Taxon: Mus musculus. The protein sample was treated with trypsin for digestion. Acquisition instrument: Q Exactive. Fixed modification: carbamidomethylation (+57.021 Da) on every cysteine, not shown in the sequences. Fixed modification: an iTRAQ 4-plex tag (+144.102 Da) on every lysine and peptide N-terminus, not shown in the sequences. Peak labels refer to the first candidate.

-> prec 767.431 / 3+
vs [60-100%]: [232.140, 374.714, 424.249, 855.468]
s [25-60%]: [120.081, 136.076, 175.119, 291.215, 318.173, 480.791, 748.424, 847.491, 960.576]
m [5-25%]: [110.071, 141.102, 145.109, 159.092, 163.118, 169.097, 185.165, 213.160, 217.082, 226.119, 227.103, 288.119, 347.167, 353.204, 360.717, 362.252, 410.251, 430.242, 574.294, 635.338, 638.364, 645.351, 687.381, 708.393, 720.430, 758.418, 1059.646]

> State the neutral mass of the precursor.
2299.271 Da. Working: subtract the proton mass 1.00728 from the m/z, then multiply by 3.

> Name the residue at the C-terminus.
Arginine, R.

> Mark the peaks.
175.119: y1+
232.140: y2+
347.167: y3+
574.294: y6+
687.381: y7+
758.418: y8+
855.468: y9+
353.204: b2+
635.338: b5+
318.173: b5++
748.424: b6+
374.714: b6++
847.491: b7+
424.249: b7++
960.576: b8+
480.791: b8++
1059.646: b9+
638.364: b11++
720.430: a6+
141.102: int PA-CO
169.097: int PA
185.165: int LV-CO
213.160: int LV
217.082: int TD
226.119: int PQ
288.119: int TDA
110.071: imm H
145.109: whole tag

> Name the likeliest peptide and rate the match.
AHPQGLVLVTDAVPALGLGN[+0.9840]GR (confidence 99%)

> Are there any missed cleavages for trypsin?
Count: 0.

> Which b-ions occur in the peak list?
b2, b5, b6, b7, b8, b9 and b11.